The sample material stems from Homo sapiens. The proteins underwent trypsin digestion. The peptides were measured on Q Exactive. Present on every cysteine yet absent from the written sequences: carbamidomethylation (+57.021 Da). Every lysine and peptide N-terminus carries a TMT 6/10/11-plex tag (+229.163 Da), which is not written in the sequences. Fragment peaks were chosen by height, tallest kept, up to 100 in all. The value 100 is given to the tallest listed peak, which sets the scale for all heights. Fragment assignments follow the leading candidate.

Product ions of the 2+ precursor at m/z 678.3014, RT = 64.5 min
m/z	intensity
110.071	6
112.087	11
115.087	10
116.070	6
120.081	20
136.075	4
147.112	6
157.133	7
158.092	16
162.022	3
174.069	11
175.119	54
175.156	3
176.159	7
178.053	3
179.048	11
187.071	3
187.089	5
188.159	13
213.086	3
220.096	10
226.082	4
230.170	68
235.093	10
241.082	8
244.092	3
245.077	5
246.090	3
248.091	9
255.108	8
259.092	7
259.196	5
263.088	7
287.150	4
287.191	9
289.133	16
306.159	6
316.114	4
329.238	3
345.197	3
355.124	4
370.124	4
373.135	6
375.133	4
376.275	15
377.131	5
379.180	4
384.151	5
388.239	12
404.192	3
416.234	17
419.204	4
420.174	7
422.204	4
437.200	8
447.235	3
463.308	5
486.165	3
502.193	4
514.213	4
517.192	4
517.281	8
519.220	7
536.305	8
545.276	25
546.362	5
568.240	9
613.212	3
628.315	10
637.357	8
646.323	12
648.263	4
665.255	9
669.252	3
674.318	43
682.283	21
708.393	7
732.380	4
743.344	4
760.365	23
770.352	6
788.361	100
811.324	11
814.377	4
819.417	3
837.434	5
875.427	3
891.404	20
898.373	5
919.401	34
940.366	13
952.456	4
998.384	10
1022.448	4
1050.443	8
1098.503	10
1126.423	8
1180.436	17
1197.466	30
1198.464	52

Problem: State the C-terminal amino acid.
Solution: The residue is arginine (R).

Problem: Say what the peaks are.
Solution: b5 788.361; cleaved tag 230.170; y1 175.119; b4 674.318; b6 919.401; b3 545.276; a5 760.365; y5 682.283; a6 891.404; b2 416.234; y1-NH3 158.092; y2-NH3 289.133; y7 940.366; a4 646.323; a2 388.239; y6 811.324; imm. R-NH3 112.087; MM-CO internal 235.093; b1 287.191; y4 568.240; y5-NH3 665.255; a3 517.281; EE-H2O internal 241.082; y3 437.200; b7 1050.443; y3-NH3 420.174; EE internal 259.092; MM internal 263.088; y2 306.159; EEN internal 373.135; b5-H2O 770.352; a1 259.196; NMM internal 377.131; EEN-H2O internal 355.124; ENM internal 375.133; a7 1022.448; EN-H2O internal 226.082; EN internal 244.092; NM internal 246.090

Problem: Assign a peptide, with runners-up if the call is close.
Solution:
1) GEEENMMMR (prob. 99%)

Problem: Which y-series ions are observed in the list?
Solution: y1, y2, y3, y4, y5, y6 and y7.

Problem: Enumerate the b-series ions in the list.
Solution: b1, b2, b3, b4, b5, b6 and b7.